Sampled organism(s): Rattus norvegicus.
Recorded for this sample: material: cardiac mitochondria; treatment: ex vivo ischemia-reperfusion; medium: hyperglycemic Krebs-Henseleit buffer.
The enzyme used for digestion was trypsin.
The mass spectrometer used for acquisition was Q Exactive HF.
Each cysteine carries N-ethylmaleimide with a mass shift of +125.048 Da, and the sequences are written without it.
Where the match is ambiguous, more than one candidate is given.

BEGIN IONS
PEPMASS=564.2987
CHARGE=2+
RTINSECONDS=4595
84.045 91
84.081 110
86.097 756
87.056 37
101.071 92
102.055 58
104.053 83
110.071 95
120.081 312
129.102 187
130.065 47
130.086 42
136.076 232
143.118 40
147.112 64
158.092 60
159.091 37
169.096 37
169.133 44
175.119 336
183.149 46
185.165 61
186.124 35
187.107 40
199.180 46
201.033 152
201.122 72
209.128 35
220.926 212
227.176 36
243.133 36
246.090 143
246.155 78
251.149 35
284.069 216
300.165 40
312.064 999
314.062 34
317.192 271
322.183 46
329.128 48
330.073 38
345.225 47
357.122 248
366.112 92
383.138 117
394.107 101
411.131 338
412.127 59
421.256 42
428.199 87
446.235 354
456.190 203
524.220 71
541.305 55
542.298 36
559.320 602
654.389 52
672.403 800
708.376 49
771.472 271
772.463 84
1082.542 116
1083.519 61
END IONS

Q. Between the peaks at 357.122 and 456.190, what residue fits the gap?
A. With a residue mass of 99.068, valine (V) matches the gap of 99.068.

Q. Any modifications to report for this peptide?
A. None.

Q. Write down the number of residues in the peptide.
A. It contains 9 residues.

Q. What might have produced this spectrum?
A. CQVLLEAAR, confident

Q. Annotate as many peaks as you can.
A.
imm. E-H2O 84.045
imm. L/I 86.097
imm. Q 101.071
imm. E 102.055
y1-NH3+ 158.092
y1+ 175.119
int LL-CO 199.180
int LL 227.176
int LE 243.133
y2+ 246.155
y3-NH3+ 300.165
y3+ 317.192
a2+ 329.128
b2+ 357.122
a3+ 428.199
y4+ 446.235
b3+ 456.190
y5-H2O+ 541.305
y5+ 559.320
y6-H2O+ 654.389
y6+ 672.403
y7+ 771.472

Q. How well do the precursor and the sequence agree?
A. That is an error of +2.1 ppm, since the calculated m/z is 564.2975.

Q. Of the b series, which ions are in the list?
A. b2 and b3.

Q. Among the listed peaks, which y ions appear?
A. y1, y2, y3, y4, y5, y6 and y7.